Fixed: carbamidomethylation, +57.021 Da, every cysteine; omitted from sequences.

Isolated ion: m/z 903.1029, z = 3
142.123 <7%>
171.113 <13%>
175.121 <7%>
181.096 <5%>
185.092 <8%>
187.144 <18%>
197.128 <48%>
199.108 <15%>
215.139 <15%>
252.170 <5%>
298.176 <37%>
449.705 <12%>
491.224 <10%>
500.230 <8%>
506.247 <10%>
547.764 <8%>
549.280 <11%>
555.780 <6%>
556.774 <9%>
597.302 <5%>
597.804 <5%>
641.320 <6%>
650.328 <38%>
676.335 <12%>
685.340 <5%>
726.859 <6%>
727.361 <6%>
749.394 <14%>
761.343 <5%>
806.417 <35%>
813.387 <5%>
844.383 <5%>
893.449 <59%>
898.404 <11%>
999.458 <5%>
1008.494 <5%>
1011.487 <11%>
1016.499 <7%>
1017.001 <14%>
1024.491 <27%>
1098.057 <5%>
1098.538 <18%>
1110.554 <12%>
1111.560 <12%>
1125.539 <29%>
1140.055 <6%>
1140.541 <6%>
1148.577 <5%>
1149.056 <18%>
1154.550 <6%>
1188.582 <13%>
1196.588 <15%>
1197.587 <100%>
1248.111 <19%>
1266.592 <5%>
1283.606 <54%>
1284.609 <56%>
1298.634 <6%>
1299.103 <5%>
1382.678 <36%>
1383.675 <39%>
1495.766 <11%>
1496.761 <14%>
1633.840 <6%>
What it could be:
* LTTP(+15.99)TYGDLN(-17.03)HLVSATMSGVTTCLR, speculative, 35%
Peak assignments: 175.12 is y1, 549.28 is y4, 650.33 is y5, 749.39 is y6, 806.42 is y7, 893.45 is y8, 1024.49 is y9, 1125.54 is y10, 1196.59 is y11, 1283.61 is y12, 1382.68 is y13, 1495.77 is y14, 215.14 is b2, 1266.59 is y12-NH3, 197.13 is b2-H2O, 298.18 is b3-H2O, 187.14 is a2, 1284.61 is y12 isotope, 1383.68 is y13 isotope, 1496.76 is y14 isotope

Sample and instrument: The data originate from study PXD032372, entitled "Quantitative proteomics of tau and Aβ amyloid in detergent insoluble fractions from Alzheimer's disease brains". In terms of species, the sample is from Homo sapiens. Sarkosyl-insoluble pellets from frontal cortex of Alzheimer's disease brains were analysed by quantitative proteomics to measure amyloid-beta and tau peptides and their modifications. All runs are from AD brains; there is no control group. Sample conditions: material: frontal cortex; clinical group: Alzheimer's disease. Enzyme used for proteolysis: trypsin. Spectra from Orbitrap Eclipse, fragmentation method HCD.